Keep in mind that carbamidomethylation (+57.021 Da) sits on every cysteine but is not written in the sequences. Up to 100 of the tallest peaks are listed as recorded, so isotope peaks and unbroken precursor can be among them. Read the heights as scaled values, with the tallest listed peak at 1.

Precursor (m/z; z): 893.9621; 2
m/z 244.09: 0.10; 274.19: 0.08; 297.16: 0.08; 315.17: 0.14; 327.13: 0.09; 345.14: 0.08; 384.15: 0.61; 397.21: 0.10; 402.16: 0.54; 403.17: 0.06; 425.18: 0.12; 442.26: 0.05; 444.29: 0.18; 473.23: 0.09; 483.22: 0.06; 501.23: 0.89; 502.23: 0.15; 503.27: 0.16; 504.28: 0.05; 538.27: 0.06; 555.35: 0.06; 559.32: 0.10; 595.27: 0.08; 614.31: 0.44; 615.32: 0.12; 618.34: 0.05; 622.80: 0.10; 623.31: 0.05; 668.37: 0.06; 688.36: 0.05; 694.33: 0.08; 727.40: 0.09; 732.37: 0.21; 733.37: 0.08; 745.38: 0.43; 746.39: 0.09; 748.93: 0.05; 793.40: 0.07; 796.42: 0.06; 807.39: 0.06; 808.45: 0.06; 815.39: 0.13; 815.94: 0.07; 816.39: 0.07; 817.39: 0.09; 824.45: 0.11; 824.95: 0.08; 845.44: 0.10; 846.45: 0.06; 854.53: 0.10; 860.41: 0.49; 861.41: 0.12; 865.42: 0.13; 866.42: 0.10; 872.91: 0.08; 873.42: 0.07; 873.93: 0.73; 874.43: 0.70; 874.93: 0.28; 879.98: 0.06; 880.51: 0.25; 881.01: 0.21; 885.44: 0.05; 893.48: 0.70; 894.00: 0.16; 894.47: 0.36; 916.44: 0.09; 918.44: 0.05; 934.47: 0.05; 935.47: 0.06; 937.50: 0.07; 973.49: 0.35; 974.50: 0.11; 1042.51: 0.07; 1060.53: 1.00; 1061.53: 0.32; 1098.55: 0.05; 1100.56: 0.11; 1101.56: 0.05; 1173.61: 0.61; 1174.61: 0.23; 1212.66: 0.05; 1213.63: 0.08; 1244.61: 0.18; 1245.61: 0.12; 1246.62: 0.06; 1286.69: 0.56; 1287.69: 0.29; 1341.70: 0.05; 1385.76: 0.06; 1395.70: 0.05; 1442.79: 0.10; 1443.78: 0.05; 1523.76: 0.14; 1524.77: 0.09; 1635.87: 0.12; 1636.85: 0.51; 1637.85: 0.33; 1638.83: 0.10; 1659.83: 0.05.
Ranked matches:
  (carb)-EATGVLLSIDGEDGIVR | 99%
Mods: carbamylation on the N-terminus
Monoisotopic mass: 1785.9109 Da
Error: -0.7 ppm
Intensity explained: 49%
From protein: Transcription elongation factor SPT5 (SUPT5H, O00267)
Position in protein: 1050-1066
Species: Homo sapiens
Ions assigned:
y2 +VR 274.19
y4 +GI 444.29
y5 +D 559.32
y6 +E 688.36
y7 +G 745.38
y8 +D 860.41
y9 +I 973.49
y10 +S 1060.53
y11 +L 1173.61
y12 +L 1286.69
y13 +V 1385.76
y14 +G 1442.79
b2 +(carb)-EA 244.09
b3 +T 345.14
b4 +G 402.16
b5 +V 501.23
b6 +L 614.31
b7 +L 727.40
y10-H2O 1042.51
b3-H2O 327.13
b4-H2O 384.15
b5-H2O 483.22
b8-H2O 796.42
a5 473.23
p-NH3++ 885.44
b4 M+1 403.17
b5 M+1 502.23
b6 M+1 615.32
y7 M+1 746.39
y8 M+1 861.41
y9 M+1 974.50
y10 M+1 1061.53
y11 M+1 1174.61
y12 M+1 1287.69

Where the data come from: Source species: Homo sapiens. Experimental condition: strain: BT-474; material: cultured breast cancer cells; extract: full proteome, hydrophilic strong anion exchange fractionation; fraction: 16. Cleavage enzyme: trypsin. Fragmentation type: HCD.